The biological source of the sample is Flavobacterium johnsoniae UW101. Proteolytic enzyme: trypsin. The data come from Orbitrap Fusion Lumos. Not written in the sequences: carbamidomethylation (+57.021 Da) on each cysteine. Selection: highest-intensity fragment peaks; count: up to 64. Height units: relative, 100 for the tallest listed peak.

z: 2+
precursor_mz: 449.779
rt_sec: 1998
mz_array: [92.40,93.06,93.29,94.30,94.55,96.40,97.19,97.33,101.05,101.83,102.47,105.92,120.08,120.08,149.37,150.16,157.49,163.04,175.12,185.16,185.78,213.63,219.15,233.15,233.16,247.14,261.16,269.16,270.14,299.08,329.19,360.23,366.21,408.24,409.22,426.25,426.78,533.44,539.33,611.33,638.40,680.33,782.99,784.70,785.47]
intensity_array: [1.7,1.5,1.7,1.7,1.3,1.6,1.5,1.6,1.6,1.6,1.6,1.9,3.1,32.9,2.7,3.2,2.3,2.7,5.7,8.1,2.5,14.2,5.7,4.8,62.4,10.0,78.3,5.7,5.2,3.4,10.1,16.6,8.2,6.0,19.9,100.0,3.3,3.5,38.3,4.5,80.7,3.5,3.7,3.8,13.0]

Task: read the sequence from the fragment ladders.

Precursor: m/z 449.779; charge: 2+; neutral mass: 897.543 Da.

y ladder from the C-terminus, baseline water + proton = 19.018:
y1 175.12: +156.10 = R
y3 329.19: +154.07 = perhaps G + P (order unknown)
y4 426.25: +97.06 = P
y5 539.33: +113.08 = L/I
y6 638.40: +99.07 = V
y7 785.47: +147.07 = F
Step from the final y ion to the whole peptide (MH+): 113.08 = L/I

b series (read from the N-terminus; start 1.007, a proton):
b2 261.16: +260.15 = perhaps F + L/I (order unknown)
b3 360.23: +99.07 = V

The steps fix LFVLP{154.07}R, where a mass stands for residues that they leave open. Mass does not tell L from I, so L stands for either.

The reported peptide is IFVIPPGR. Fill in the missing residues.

PG accounts for the 154.07 gap (calc. 154.074).
The peptide's calculated mass is 897.544 Da.

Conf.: confident, 99%
Fragment annotation:
  426.25 y4
  638.40 y6
  261.16 b2
  233.16 a2
  539.33 y5
  120.08 imm. F
  409.22 y4-NH3
  360.23 b3
  213.63 y4²⁺
  785.47 y7
  329.19 y3
  247.14 int(FV)
  408.24 y4-H2O
  175.12 y1
  219.15 int(FV-CO)